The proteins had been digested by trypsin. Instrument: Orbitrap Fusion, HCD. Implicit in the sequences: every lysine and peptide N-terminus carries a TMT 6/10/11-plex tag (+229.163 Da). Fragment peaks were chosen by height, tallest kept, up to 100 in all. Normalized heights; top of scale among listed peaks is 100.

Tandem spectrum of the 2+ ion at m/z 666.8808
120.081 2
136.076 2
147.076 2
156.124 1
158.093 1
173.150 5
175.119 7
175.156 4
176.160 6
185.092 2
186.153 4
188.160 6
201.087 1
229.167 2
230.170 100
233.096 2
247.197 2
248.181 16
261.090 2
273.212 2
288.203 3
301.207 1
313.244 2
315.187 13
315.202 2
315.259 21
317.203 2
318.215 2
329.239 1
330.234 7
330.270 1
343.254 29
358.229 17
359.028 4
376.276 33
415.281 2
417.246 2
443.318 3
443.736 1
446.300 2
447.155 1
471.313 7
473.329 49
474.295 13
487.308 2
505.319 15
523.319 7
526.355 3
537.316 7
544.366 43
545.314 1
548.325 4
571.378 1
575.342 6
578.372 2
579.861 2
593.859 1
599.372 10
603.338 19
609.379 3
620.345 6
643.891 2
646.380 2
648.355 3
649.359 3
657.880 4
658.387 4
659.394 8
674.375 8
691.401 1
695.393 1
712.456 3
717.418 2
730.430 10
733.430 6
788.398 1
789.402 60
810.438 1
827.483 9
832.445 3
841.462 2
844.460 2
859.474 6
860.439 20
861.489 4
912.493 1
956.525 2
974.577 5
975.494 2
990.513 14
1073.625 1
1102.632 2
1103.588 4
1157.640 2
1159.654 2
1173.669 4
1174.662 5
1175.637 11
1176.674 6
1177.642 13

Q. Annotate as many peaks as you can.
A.
| m/z | ion |
|---|---|
| 376.276 | y1 |
| 473.329 | y2 |
| 544.366 | y3 |
| 659.394 | y4 |
| 730.430 | y5 |
| 859.474 | y6 |
| 990.513 | y7 |
| 343.254 | b1 |
| 474.295 | b2 |
| 603.338 | b3 |
| 674.375 | b4 |
| 789.402 | b5 |
| 860.439 | b6 |
| 526.355 | y3-H2O |
| 841.462 | y6-H2O |
| 315.259 | a1 |
| 446.300 | a2 |
| 575.342 | a3 |
| 646.380 | a4 |
| 832.445 | a6 |
| 657.880 | precursor-H2O²⁺ |
| 201.087 | int(EA) |
| 233.096 | int(ME-CO) |
| 261.090 | int(ME) |
| 447.155 | int(MEAD) |
| 230.170 | cleaved tag |
| 658.387 | precursor-H2O²⁺+i |

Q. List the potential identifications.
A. IMEADAPK
ID confidence: very high
Competing matches: none

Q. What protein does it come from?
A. Adenosine deaminase-like protein (Ada, Q9VHH7), residues 264 to 271.